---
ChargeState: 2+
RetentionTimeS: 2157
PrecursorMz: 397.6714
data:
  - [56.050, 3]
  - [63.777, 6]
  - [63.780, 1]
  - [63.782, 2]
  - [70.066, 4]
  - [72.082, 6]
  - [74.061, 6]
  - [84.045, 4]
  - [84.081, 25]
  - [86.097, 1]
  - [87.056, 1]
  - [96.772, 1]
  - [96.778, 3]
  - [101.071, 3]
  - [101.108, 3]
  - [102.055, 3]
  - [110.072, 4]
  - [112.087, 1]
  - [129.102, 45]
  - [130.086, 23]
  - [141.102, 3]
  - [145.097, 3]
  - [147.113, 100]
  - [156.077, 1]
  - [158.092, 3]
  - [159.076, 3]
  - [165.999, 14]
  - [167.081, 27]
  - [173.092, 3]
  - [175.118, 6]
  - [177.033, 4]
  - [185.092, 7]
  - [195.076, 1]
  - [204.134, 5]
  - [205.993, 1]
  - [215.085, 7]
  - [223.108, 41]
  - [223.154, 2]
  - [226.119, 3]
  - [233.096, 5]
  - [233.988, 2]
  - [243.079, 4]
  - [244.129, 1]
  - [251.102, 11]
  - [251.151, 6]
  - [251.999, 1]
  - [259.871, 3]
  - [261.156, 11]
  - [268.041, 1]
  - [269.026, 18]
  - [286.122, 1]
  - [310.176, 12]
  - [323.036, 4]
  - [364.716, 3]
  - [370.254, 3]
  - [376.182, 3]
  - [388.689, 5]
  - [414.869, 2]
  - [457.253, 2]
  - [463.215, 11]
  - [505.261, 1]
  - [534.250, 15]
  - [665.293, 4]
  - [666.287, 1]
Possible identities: {"EMASDNK": "99%"}
Elemental formula: C30H51N9O14S
Theoretical neutral mass: 793.3276 Da
Cleavages seen: 6 of 6
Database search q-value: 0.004
Order taken from the database: none
Peak labels:
- imm. E-H2O, 84.045
- imm. K-NH3, 84.081
- imm. N, 87.056
- imm. K, 101.108
- a1, 102.055
- y1-H2O, 129.102
- y1-NH3, 130.086
- y1, 147.113
- AS internal, 159.076
- y4-H2O(2+), 223.108
- a2, 233.096
- b2-H2O, 243.079
- y2-NH3, 244.129
- y2, 261.156
- y3, 376.182
- y4, 463.215
- y5, 534.250
- y6, 665.293

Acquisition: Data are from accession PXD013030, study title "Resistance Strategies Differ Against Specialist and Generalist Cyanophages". Conditions of this sample: organism: Synechococcus; treatment: cyanophage infection. Peptides were generated by digestion with trypsin. Fragment spectra were generated by HCD and measured on Q Exactive.